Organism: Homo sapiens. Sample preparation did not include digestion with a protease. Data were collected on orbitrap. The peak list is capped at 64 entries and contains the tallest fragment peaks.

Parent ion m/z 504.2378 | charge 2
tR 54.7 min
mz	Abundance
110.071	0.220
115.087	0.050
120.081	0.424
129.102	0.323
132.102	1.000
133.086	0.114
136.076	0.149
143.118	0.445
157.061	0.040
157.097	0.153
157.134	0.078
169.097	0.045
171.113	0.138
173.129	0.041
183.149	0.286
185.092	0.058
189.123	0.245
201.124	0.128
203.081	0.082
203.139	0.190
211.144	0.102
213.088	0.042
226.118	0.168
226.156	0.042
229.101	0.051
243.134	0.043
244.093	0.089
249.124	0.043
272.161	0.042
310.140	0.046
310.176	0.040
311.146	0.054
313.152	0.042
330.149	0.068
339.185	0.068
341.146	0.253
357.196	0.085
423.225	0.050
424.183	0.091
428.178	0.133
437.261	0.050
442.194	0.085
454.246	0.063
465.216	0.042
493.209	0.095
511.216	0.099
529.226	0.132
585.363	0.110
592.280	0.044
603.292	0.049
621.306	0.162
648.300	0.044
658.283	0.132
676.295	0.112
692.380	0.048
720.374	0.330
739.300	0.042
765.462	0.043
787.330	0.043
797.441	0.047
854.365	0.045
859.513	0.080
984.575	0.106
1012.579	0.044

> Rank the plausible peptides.
SPQDTFEAL
Confidence: almost certain, 99%
Other candidates: none

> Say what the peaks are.
imm. F: 120.081
y1: 132.102
a2: 157.097
b2: 185.092
y2: 203.139
b3: 313.152
internal PQD: 341.146
b4: 428.178
internal PQDT: 442.194
b5-H2O: 511.216
b5: 529.226
a6: 648.300
b6-H2O: 658.283
b6: 676.295
b7-H2O: 787.330

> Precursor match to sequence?
Computed m/z 504.2376, giving +0.3 ppm error.

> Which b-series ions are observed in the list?
b2, b3, b4, b5 and b6.

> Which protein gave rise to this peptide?
RNA-binding protein 12 (RBM12, Q9NTZ6), residues 352 to 360.